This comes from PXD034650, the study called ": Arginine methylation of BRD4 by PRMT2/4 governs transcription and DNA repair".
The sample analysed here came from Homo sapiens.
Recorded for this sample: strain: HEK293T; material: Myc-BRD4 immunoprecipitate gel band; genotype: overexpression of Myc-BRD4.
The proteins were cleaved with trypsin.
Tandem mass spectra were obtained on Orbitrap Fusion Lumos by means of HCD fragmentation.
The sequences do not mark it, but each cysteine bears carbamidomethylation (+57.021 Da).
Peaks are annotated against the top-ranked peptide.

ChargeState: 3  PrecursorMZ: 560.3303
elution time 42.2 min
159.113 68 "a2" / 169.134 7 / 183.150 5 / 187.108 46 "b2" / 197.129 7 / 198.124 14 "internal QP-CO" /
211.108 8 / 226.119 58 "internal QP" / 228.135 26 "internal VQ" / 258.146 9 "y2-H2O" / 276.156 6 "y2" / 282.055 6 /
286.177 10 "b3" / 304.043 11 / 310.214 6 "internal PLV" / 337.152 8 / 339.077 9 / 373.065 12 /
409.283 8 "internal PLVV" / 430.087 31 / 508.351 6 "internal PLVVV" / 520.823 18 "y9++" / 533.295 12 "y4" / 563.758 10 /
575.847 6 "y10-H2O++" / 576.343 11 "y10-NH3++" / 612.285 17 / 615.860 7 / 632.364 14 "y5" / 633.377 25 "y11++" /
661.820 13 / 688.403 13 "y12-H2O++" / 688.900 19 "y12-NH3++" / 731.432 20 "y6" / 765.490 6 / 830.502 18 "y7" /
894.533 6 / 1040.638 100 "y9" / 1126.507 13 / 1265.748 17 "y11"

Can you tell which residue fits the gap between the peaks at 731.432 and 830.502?
Gap 99.070: valine (V), residue mass 99.068.

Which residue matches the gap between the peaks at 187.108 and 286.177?
The difference is 99.069, which corresponds to valine (V), residue mass 99.068.

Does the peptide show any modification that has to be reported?
The answer is no.

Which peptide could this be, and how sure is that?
{"SVVQPQPLVVVKEEK": "99%"}

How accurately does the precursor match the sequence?
Error in ppm: +1.5 (calculated m/z 560.3295).

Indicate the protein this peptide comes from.
Bromodomain-containing protein 4 (BRD4, O60885), residues 1100 to 1114.

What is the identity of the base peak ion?
m/z 1040.638 is y9: the last 9 residues (PLVVVKEEK), charge 1+.

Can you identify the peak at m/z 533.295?
The peak at m/z 533.295 is the ion y4, which here means the last 4 residues (KEEK), charge 1+.